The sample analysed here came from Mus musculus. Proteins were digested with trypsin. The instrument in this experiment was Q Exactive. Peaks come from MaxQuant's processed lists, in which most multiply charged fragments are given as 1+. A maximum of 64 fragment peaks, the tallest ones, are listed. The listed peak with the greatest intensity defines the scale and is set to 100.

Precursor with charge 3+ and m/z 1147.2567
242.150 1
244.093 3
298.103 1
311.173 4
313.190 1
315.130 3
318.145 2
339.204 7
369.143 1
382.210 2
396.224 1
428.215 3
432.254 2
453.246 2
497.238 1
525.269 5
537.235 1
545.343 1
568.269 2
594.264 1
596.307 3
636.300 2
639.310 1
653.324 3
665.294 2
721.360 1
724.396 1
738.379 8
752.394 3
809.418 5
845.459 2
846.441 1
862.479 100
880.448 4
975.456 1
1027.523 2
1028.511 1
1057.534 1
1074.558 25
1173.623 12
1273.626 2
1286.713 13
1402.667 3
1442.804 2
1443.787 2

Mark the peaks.
m/z 432.254: y4
m/z 545.343: y5
m/z 862.479: y8
m/z 1074.558: y10
m/z 1173.623: y11
m/z 1286.713: y12
m/z 1442.804: y14
m/z 313.190: b3
m/z 428.215: b4
m/z 525.269: b5
m/z 639.310: b6
m/z 738.379: b7
m/z 809.418: b8
m/z 880.448: b9
m/z 1027.523: b10
m/z 1273.626: b12
m/z 1402.667: b13
m/z 845.459: y8-NH3
m/z 1057.534: y10-NH3
m/z 242.150: internal LQ
m/z 244.093: internal QD
m/z 311.173: internal PNV
m/z 315.130: internal QGE
m/z 318.145: internal PGY
m/z 339.204: internal PIQ
m/z 382.210: internal PNVA
m/z 396.224: internal PIQG
m/z 453.246: internal PNVAA
m/z 596.307: internal PIQGEA

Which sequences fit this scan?
ALQDPNVAAFM[+15.9949]VEPIQGEAGVIVPDPGYLTGVR - 99%

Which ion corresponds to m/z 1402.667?
The identity of the m/z 1402.667 peak is b13: the first 13 residues (ALQDPNVAAFMVE), charge 1+.

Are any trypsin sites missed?
There are none.

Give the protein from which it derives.
Ornithine aminotransferase, mitochondrial (Oat, P29758), residues 218 to 250.